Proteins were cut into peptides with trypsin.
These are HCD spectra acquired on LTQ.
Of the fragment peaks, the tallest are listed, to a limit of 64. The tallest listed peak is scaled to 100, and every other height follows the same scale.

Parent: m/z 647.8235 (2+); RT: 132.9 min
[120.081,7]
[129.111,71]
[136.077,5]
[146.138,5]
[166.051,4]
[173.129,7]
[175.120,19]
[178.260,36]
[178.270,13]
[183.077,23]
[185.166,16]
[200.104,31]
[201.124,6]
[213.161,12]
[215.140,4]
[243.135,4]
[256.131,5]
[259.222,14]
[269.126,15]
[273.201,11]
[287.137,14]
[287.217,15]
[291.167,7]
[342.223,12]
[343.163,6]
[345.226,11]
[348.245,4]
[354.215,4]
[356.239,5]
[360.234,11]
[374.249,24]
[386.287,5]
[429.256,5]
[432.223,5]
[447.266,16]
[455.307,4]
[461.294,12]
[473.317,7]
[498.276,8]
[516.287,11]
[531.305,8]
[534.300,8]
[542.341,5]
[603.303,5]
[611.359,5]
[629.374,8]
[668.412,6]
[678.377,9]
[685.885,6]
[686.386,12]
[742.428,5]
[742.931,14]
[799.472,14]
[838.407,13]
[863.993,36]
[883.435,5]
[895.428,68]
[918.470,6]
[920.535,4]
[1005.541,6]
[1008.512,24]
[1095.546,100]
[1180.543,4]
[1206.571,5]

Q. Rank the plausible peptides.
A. AQSLGC[Carbamidomethyl]FWGIR (99%)

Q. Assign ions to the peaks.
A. 120.081 = imm F, 173.129 = int SL-CO, 175.120 = y1, 183.077 = b2-NH3, 200.104 = b2, 201.124 = int SL, 269.126 = b3-H2O, 287.137 = b3, 345.226 = y3, 531.305 = y4, 603.303 = y10-H2O(2+), 678.377 = y5, 838.407 = y6, 895.428 = y7, 1008.512 = y8, 1095.546 = y9, 1206.571 = y10-NH3

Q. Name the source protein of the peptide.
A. Acetyltransferase protein, GNAT family (RHE_CH02133, Q2K8B9), residues 127 to 137.

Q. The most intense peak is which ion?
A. It is y9 at m/z 1095.546: the last 9 residues (SLGCFWGIR), charge 1+.